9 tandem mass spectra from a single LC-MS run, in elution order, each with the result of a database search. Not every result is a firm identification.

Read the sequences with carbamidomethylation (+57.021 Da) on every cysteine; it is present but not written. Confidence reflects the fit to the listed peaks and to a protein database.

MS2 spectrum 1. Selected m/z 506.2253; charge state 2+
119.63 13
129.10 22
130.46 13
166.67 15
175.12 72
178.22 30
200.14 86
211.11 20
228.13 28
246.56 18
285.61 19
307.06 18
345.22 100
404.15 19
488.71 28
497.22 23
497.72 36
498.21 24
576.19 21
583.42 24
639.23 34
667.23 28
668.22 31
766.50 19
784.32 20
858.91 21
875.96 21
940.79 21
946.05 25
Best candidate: unidentified
Measured neutral mass: 1010.436 Da

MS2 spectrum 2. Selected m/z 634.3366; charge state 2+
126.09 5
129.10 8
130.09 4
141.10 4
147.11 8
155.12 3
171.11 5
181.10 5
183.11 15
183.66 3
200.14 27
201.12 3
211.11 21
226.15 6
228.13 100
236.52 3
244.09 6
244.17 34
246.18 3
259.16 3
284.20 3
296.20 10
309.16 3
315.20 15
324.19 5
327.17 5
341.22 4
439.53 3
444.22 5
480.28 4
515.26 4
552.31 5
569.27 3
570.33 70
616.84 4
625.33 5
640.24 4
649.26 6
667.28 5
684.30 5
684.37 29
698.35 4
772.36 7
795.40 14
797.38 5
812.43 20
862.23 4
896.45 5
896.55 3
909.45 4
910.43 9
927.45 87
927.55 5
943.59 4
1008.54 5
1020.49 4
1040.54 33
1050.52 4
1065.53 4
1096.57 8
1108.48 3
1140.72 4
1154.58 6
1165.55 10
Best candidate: LNIKHEEQEK - 55%
Measured neutral mass: 1266.659 Da
Fragment annotation: 228.13 = b2; 927.45 = y7; 1040.54 = y8; 200.14 = a2; 211.11 = b2-NH3; 910.43 = y7-NH3; 147.11 = y1; 129.10 = y1-H2O; 1154.58 = y9; 625.33 = prec-H2O^2+; 324.19 = b3-NH3; 909.45 = y7-H2O; 130.09 = y1-NH3; 341.22 = b3

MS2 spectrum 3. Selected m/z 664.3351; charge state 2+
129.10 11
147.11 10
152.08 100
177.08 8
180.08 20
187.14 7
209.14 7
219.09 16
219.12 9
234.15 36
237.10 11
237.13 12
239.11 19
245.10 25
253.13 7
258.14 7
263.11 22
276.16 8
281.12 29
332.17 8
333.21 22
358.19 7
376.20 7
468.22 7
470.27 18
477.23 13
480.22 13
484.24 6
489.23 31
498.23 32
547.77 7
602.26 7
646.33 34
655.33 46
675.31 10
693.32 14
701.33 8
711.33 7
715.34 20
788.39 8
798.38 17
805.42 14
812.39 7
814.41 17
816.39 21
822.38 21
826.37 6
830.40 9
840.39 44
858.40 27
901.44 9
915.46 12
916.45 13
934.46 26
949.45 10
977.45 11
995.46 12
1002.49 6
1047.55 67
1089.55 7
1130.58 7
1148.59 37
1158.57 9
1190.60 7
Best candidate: no peptide assigned
Measured neutral mass: 1326.656 Da

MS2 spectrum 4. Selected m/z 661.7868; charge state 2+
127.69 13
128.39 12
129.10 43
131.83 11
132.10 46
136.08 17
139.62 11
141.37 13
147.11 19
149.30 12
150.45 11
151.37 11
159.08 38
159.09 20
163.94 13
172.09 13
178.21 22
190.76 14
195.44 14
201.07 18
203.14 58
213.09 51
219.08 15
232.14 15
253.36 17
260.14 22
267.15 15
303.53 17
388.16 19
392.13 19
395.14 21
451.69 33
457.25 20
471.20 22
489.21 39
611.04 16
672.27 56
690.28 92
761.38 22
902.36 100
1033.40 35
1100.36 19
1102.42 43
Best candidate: none found
Measured neutral mass: 1321.559 Da

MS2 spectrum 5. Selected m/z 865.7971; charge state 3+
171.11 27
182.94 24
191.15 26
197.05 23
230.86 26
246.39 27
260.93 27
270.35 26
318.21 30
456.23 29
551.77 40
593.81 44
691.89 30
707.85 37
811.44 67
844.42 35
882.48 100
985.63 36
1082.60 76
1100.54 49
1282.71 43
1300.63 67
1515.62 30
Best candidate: VDNVDKTASNGIVTVSLAAGNHTIAK - 60%
Measured neutral mass: 2594.369 Da
Fragment annotation: 882.48 = y9; 1082.60 = y11; 811.44 = y8; 1282.71 = y13; 707.85 = b14^2+

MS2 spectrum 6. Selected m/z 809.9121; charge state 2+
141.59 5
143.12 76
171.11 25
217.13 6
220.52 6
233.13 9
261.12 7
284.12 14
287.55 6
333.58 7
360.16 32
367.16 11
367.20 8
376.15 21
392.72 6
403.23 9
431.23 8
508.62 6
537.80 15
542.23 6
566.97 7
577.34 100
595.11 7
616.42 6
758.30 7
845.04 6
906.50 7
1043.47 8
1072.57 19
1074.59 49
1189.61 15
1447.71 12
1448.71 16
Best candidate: unidentified
Measured neutral mass: 1617.810 Da

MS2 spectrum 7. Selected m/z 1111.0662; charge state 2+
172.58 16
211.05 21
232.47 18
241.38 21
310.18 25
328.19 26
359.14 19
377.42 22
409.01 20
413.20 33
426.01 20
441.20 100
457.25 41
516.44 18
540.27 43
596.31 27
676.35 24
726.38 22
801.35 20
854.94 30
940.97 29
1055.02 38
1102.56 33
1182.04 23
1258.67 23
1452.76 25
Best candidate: unknown
Measured neutral mass: 2220.118 Da

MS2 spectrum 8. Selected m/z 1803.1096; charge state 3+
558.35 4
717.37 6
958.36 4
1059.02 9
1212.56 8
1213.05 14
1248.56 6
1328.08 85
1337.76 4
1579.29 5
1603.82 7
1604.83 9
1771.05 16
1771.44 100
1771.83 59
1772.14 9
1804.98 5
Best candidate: unidentified
Measured neutral mass: 5406.307 Da

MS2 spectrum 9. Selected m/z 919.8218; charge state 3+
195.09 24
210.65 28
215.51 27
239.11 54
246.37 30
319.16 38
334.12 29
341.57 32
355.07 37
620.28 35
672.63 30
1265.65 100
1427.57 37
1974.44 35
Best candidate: HTASASELIINNLKPYMEVITIGDK - 60%
Measured neutral mass: 2756.444 Da
Fragment annotation: 1265.65 = y11; 239.11 = b2; 319.16 = y3; 620.28 = PYMEV internal

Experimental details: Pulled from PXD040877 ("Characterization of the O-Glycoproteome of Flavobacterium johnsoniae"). The sample material stems from Flavobacterium johnsoniae UW101. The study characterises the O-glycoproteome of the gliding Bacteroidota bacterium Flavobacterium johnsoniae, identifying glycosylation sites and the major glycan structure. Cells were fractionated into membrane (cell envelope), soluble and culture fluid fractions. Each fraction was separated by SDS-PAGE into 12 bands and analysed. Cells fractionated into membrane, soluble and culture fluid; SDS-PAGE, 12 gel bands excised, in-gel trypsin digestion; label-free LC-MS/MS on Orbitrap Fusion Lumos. The sample: strain: UW101; extract: SDS-PAGE gel bands, trypsin digest. The digest was prepared with trypsin. Mass spectrometer used: Orbitrap Fusion Lumos.